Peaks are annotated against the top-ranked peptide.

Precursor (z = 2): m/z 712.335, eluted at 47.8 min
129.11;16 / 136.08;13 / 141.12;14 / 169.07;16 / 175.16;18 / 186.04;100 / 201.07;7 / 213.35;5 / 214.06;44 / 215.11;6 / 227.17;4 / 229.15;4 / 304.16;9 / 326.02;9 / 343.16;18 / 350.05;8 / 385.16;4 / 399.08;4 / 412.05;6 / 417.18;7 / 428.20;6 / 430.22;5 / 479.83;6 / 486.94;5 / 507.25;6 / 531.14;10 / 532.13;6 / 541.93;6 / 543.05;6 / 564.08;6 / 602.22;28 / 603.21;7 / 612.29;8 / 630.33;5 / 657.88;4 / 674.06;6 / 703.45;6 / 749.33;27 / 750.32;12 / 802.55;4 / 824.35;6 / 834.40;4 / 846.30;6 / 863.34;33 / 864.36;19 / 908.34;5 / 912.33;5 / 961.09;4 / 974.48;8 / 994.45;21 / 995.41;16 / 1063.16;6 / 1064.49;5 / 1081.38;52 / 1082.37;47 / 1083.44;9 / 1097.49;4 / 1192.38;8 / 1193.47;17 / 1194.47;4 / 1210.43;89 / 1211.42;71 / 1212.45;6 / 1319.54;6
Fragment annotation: 175.16 y1, 304.16 y2, 417.18 y3, 531.14 y4, 602.22 y5, 749.33 y6, 863.34 y7, 994.45 y8, 1081.38 y9, 1210.43 y10, 214.06 b2, 343.16 b3, 430.22 b4, 399.08 y3-H2O, 846.30 y7-NH3, 1064.49 y9-NH3, 1192.38 y10-H2O, 1193.47 y10-NH3, 326.02 b3-NH3, 412.05 b4-H2O, 186.04 a2, 703.45 precursor-H2O²⁺, 603.21 y5+i, 750.32 y6+i, 864.36 y7+i, 995.41 y8+i, 1194.47 y10-NH3+i, 1211.42 y10+i
Rank 1: NVESMNFANIER - firm
PTMs: none
Elemental formula: C59H94N18O21S
Calculated monoisotopic mass: 1422.6562 Da
Explained intensity: 70%
Backbone bonds with an ion: 10 of 11
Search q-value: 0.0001
Protein: Dihydrolipoyllysine-residue succinyltransferase component of 2-oxoglutarate dehydrogenase complex, mitochondrial (dlst.S, Q7ZXF6)
Position in protein: 333-344
Species: Xenopus laevis
Measured neutral mass: 1422.655 Da
Residues whose order the peaks leave open: N1-V2

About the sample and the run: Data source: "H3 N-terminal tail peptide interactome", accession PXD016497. The sample derives from Xenopus laevis. The protein sample was treated with trypsin for digestion. How were the spectra acquired? On Orbitrap Fusion, using HCD. Fragment tolerance: 0.5 m/z.